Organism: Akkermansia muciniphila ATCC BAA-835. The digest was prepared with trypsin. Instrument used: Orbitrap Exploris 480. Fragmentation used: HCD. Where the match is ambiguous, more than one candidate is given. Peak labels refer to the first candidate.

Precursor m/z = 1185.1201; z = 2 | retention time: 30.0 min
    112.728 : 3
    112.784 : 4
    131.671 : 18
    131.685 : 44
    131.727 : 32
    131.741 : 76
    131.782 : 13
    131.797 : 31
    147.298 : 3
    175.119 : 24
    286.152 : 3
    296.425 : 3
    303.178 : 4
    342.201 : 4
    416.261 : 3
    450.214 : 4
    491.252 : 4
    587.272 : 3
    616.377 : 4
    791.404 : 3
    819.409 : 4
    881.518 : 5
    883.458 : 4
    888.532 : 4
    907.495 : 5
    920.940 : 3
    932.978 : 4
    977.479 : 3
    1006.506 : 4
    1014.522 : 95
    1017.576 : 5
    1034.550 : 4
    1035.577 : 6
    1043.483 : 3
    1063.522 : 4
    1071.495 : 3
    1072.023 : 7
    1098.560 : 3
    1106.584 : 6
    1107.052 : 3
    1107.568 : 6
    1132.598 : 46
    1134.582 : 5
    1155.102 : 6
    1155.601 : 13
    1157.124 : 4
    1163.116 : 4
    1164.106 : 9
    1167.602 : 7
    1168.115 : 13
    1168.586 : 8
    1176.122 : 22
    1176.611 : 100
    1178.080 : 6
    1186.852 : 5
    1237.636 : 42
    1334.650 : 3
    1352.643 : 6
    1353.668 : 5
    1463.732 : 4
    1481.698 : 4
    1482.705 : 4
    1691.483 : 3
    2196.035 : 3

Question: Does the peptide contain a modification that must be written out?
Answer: No modifications to list.

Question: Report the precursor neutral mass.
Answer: Take the m/z, subtract 1.00728, multiply what remains by 2, and you get 2368.226 Da.

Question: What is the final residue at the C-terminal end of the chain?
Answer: That is arginine (R).

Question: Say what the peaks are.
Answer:
- 175.12: y_1
- 303.18: y_2
- 416.26: y_3
- 616.38: y_5
- 907.50: y_7
- 1035.58: y_8
- 1106.58: y_9
- 1237.64: y_10
- 1352.64: y_11
- 1481.70: y_12
- 819.41: y_13++
- 883.46: y_14++
- 932.98: y_15++
- 1014.52: y_16++
- 1072.02: y_17++
- 342.20: b_3
- 888.53: b_7
- 1017.58: b_8
- 1132.60: b_9
- 920.94: b_15++
- 977.48: b_16++
- 286.15: y_2-NH3
- 1334.65: y_11-H2O
- 1063.52: y_17-NH3++
- 1176.12: p-H2O++
- 1176.61: p-NH3++
- 491.25: internal-LDYV
- 1482.71: y_12 iso1

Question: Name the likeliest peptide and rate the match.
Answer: LLDYVKREDMAQYQSLIQR - very strong, 99%

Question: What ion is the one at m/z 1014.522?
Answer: m/z 1014.522 is due to y_16++, that is, the last 16 residues (YVKREDMAQYQSLIQR), charge 2+.

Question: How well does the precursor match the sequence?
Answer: The deviation from the calculated m/z of 1185.1177 is +2.0 ppm.